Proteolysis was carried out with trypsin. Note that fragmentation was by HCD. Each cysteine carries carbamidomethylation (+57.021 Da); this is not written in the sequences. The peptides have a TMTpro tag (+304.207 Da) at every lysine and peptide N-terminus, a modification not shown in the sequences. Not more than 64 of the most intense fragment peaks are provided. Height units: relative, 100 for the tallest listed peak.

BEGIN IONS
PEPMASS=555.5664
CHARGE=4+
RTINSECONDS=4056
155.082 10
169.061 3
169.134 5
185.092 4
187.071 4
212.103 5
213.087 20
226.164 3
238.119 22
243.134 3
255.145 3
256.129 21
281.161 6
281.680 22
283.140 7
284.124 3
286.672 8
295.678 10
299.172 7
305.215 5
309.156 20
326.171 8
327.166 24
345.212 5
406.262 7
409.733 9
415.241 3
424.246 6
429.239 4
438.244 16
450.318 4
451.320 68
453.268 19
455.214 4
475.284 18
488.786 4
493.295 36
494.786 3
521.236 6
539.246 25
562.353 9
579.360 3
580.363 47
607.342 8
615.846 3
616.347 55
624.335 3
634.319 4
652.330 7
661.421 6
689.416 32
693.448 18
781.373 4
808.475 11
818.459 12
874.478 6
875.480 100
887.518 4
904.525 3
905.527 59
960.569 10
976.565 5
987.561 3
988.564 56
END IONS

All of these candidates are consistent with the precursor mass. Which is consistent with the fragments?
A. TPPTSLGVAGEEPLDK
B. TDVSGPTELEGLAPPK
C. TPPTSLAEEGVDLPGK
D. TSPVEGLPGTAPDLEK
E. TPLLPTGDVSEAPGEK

D
Matched b and y ion counts: 5 for A, 3 for B, 4 for C, 16 for D and 4 for E.

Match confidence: firm, 99%
Marked peaks: b6 at 875.48, y1 at 451.32, y5 at 905.53, b7 at 988.56, y9²⁺ at 616.35, y2 at 580.36, b2 at 493.30, b4 at 689.42, internal PGTAPD at 539.25, internal PGTA at 327.17, internal PGT-H2O at 238.12, y2-H2O²⁺ at 281.68, internal PGT at 256.13, internal PD at 213.09, y5²⁺ at 453.27, y3 at 693.45, b2-H2O at 475.28, b5 at 818.46, y4 at 808.48, internal PG at 155.08, a7 at 960.57, a3 at 562.35, y9-H2O²⁺ at 607.34, internal PVE at 326.17, b1 at 406.26, a4 at 661.42, cleaved tag at 305.22, y6 at 976.57, y5-H2O at 887.52, internal SP at 185.09, y6²⁺ at 488.79, internal PDLE at 455.21, internal EG at 187.07, internal APD at 284.12, y1²⁺ at 226.16, internal LE at 243.13, internal EG-H2O at 169.06